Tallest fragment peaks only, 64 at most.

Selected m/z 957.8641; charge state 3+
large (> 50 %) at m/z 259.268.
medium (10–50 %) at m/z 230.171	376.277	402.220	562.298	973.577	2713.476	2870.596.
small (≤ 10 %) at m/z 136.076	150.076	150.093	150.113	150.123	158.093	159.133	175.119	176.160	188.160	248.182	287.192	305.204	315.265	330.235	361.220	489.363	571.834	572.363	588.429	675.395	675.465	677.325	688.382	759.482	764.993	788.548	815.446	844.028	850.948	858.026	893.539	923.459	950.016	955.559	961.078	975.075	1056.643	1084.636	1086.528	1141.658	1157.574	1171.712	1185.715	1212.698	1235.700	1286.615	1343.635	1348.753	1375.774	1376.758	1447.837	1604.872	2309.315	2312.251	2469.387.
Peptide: [TMT6plex]-GN[Deamidated]K[TMT6plex]VDVVK[TMT6plex]GEAYFVDSNSVR (confidence 0.99)
PTMs: a TMT 6/10/11-plex tag on the N-terminus, deamidation on N2, a TMT 6/10/11-plex tag on K3 and a TMT 6/10/11-plex tag on K8 | Calculated monoisotopic mass: 2870.5747 Da | Mass error: -1.5 ppm | Share of listed intensity explained: 34% | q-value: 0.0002 | Protein: Dihydrolipoyl dehydrogenase (pdhD, P21880) | Location: 109-128 | Residues the ladder does not order: V4-D5, F13-V14, S16-N17, S18-V19
Peak assignments: 136.08: immonium Y, 158.09: y1-17, 175.12: y1, 230.17: tag ion, 287.19: b1, 361.22: y3, 402.22: b2, 562.30: y5, 572.36: N[Deamidated]K[TMT6plex]V internal, 677.33: y6, 759.48: b3, 764.99: b8^2+, 850.95: y13^2+, 858.03: b10^2+, 893.54: b11^2+, 923.46: y8, 950.02: y15^2+, 955.56: b5-18, 973.58: b5, 975.08: b12^2+, 1086.53: y9, 1157.57: y10, 1171.71: b7, 1235.70: y18^2+, 1286.62: y11, 1343.64: y12

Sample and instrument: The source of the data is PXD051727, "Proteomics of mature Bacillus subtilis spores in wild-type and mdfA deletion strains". Taxonomy: Bacillus subtilis PY79. Recorded for this sample: strain: PY79; material: mature spores; extract: high pH reversed-phase peptide fraction; fraction: 4. The protease here was trypsin. Instrument | Orbitrap Fusion.